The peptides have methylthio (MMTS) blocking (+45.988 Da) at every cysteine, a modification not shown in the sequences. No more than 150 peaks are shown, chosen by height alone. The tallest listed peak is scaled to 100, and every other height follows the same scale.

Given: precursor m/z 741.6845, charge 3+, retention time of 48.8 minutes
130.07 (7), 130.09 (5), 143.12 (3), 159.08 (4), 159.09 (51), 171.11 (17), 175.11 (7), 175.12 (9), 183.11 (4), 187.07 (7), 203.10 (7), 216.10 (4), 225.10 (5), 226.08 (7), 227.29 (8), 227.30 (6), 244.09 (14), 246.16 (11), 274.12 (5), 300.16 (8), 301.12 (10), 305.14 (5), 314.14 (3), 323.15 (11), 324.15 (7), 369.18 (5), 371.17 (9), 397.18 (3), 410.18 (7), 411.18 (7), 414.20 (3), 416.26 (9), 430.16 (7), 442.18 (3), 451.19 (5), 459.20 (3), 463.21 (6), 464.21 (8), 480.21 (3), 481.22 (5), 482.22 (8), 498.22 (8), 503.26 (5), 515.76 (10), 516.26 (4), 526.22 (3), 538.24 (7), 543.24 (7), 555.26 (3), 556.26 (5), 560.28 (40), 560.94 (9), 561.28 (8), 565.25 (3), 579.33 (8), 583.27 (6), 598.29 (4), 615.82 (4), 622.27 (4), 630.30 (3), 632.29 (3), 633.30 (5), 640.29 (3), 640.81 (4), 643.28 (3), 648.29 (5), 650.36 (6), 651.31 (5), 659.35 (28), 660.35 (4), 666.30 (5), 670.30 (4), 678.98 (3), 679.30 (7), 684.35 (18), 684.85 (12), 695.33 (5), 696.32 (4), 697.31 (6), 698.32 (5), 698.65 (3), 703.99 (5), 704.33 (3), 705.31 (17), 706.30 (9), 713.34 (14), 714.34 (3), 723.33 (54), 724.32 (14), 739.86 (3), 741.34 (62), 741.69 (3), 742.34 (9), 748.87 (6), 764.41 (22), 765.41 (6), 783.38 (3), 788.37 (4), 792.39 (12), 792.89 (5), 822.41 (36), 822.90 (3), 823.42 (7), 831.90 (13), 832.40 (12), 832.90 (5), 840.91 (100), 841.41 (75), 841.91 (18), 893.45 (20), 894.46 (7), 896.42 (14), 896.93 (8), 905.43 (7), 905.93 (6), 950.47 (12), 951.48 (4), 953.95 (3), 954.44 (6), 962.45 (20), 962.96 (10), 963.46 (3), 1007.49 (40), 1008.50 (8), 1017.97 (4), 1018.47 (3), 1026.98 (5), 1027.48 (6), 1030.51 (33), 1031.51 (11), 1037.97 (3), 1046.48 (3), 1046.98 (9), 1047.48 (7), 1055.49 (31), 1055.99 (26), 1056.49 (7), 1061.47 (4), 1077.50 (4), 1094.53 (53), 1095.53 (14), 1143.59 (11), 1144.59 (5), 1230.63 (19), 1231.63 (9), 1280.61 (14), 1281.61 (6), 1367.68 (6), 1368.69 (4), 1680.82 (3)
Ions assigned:
175.12	y1
246.16	y2
416.26	y4
579.33	y5
650.36	y6
764.41	y7
893.45	y8
1030.51	y9
515.76	y9^2
1143.59	y10
1230.63	y11
615.82	y11^2
1367.68	y12
684.35	y12^2
748.87	y13^2
792.39	y14^2
1680.82	y15
840.91	y15^2
905.43	y16^2
962.45	y17^2
1026.98	y18^2
1055.49	y19^2
703.99	y19^3
171.11	b2
300.16	b3
414.20	b4
543.24	b5
640.29	b6
739.86	y13-H2O^2
783.38	y14-H2O^2
831.90	y15-H2O^2
896.42	y16-H2O^2
953.95	y17-NH3^2
1017.97	y18-H2O^2
1046.48	y19-H2O^2
1046.98	y19-NH3^2
397.18	b4-NH3
526.22	b5-NH3
143.12	a2
741.69	prec^3
301.12	internal GEN
314.14	internal EPS
430.16	internal GENE
451.19	internal PSEH
651.31	internal PSEHSI
516.26	y9^2+i
684.85	y12^2+i
704.33	y19^3+i
765.41	y7+i
792.89	y14^2+i
832.40	y15-H2O^2+i
832.90	y15-H2O^2+2i
841.41	y15^2+i
841.91	y15^2+2i
894.46	y8+i
896.93	y16-H2O^2+i
905.93	y16^2+i
954.44	y17-NH3^2+i
962.96	y17^2+i
963.46	y17^2+2i
1018.47	y18-H2O^2+i
1027.48	y18^2+i
1031.51	y9+i
1047.48	y19-NH3^2+i
1055.99	y19^2+i
1056.49	y19^2+2i
1144.59	y10+i
1231.63	y11+i
1368.69	y12+i
Top candidate: IGENEPSEHSIHENAYGLAR
Confidence: very high
Alternative assignments: n/a
Calculated monoisotopic mass: 2222.0352 Da; Precursor error: -1.6 ppm; Bonds covered: 18 of 19

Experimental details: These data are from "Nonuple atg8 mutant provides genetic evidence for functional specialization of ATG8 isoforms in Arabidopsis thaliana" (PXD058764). This sample is of Arabidopsis thaliana origin. Experimental condition: strain: Col-0; material: seedlings, 7-day-old; extract: streptavidin pull-down of biotinylated proteins, on-bead trypsin digest. Protein cleavage by trypsin. Fragmentation was carried out by HCD, with Orbitrap Exploris 480 as the instrument.